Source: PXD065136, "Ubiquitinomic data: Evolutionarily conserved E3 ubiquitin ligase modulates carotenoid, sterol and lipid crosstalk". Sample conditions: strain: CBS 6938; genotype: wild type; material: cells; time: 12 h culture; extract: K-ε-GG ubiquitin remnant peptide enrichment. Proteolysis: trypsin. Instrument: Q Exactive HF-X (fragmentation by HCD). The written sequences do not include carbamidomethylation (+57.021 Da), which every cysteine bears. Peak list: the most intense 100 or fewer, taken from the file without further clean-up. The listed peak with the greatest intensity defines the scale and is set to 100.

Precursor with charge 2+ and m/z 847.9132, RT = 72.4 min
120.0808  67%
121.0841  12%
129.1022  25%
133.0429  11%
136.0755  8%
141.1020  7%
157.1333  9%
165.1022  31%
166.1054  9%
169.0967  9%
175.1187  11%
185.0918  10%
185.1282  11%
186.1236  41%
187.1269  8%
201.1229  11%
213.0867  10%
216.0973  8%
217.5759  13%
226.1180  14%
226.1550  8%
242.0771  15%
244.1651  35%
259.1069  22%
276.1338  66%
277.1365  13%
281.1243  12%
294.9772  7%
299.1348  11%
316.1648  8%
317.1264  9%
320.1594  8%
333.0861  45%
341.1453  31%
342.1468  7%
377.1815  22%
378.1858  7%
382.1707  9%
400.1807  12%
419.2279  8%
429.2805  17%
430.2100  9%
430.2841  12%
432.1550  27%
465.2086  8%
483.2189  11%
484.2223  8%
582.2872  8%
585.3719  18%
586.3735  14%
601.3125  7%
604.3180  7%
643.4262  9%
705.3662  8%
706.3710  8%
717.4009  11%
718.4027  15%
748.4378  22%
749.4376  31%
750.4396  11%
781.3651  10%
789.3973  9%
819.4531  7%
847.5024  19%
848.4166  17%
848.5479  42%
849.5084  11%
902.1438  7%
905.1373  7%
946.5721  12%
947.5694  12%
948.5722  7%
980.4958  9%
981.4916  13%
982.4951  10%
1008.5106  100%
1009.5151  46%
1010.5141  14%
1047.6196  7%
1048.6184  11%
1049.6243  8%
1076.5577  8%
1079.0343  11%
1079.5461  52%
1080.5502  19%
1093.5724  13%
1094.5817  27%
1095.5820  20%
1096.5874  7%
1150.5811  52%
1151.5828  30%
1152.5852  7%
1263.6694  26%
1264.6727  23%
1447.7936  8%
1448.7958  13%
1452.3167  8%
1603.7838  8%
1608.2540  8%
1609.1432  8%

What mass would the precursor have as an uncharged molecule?
1693.812 Da, which is the difference m/z − 1.00728 multiplied by 2.

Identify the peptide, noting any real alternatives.
1) DGCVIAAPSSFTSVQR	0.99

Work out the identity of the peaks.
* 1008.5106 = y9
* 120.0808 = imm. F
* 1150.5811 = y11
* 1079.5461 = y10
* 1009.5151 = y9 iso1
* 333.0861 = b3
* 1151.5828 = y11 iso1
* 432.1550 = b4
* 1263.6694 = y12
* 1264.6727 = y12 iso1
* 1080.5502 = y10 iso1
* 1010.5141 = y9 iso2
* 121.0841 = imm. F iso1
* 133.0429 = imm. C(cam)
* 175.1187 = y1
* 317.1264 = int GCV
* 430.2100 = int GCVI
* 1152.5852 = y11 iso2

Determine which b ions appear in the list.
b3 and b4.

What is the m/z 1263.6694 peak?
Ion: y12. m/z: 1263.6694. Corresponds to the last 12 residues (IAAPSSFTSVQR), charge 1+.